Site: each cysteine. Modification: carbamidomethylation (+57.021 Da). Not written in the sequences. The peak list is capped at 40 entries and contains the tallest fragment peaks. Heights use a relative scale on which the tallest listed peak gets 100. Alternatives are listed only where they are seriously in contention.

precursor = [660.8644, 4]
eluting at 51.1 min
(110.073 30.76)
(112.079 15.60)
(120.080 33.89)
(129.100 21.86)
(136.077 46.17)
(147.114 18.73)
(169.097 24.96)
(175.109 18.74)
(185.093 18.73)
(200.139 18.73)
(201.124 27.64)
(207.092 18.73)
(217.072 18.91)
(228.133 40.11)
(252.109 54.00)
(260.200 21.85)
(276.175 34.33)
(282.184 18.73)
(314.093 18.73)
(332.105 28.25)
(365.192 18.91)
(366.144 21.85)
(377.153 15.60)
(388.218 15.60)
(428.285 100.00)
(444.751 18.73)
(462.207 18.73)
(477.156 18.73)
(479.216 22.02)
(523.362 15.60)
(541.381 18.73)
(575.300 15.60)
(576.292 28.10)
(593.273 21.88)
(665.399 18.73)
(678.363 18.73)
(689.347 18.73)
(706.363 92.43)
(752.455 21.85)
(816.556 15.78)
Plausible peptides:
1. INLNHNPLTTVEDSYLFKLPALK | fairly confident
PTMs: none; Formula: C122H194N30O35; Monoisotopic mass: 2639.4323 Da; Matched intensity: 58%; From protein: LRRC37A/B like protein 1 C-terminal domain-containing protein (G1SLM5); Order not fixed by the main ion series: I1-N2, L3-N6, P7-K18, P20-A21
Fragment ions: 110.073 imm. H | 120.080 imm. F | 136.077 imm. Y | 147.114 y1 | 169.097 internal-PA | 200.139 a2 | 201.124 internal-TV | 228.133 b2 | 252.109 internal-NH | 260.200 y2 | 282.184 internal-LPA | 365.192 internal-LNH | 428.285 y4 | 479.216 internal-DSYL | 541.381 y5 | 575.300 b5-NH3 | 689.347 b6-NH3 | 706.363 b6

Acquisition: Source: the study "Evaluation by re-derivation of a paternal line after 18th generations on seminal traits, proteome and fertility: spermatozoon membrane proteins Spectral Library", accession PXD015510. The sample analysed here came from Oryctolagus cuniculus cuniculus. Conditions of this sample: strain: paternal line R; material: spermatozoa. The protease used was trypsin. Instrument of acquisition: TripleTOF 5600.